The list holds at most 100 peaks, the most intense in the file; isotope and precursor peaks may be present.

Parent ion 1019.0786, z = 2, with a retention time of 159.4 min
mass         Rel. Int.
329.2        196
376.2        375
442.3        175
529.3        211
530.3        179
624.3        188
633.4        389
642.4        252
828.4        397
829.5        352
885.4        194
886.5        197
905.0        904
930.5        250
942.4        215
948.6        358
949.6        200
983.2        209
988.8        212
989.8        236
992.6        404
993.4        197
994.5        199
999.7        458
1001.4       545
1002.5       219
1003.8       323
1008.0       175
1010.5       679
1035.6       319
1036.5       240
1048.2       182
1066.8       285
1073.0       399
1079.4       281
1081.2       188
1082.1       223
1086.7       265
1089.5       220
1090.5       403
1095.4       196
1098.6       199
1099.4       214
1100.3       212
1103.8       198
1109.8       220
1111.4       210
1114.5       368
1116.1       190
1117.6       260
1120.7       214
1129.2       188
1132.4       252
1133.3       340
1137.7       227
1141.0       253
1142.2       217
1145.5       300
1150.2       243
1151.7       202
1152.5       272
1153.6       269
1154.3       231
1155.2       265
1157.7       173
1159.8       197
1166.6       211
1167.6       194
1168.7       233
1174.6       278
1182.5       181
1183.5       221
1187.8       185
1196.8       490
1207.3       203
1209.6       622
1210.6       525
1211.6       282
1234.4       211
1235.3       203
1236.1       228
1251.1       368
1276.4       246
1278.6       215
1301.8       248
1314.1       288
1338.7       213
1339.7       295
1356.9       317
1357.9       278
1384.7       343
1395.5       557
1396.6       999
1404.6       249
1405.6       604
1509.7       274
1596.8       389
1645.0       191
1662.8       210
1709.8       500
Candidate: [+229.1629]-VLSIGEGGFWEGTVK[+229.1629] 99%
Share of listed intensity explained: 22%
Bonds covered: 11 of 14
Species: Homo sapiens
Precursor neutral mass: 2036.143 Da
Order not shown by the fragments: W10-E11, G12-V14
Peak identities: y1 (376.2); y4 (633.4); y6 (948.6); y7 (1095.4); y8 (1152.5); y9 (1209.6); y10 (1338.7); y11 (1395.5); b1 (329.2); b2 (442.3); b3 (529.3); b4 (642.4); b6 (828.4); b7 (885.4); b8 (942.4); b9 (1089.5); b11 (1404.6); y6-H2O (930.5); b4-H2O (624.3); y6 isotope (949.6); y9 isotope (1210.6)

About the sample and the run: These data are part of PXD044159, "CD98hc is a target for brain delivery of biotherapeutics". Species sampled: Homo sapiens. Proteolysis was carried out with trypsin. Spectra were acquired by CID fragmentation; the instrument was Orbitrap Fusion. Fragment tolerance: 0.5 m/z.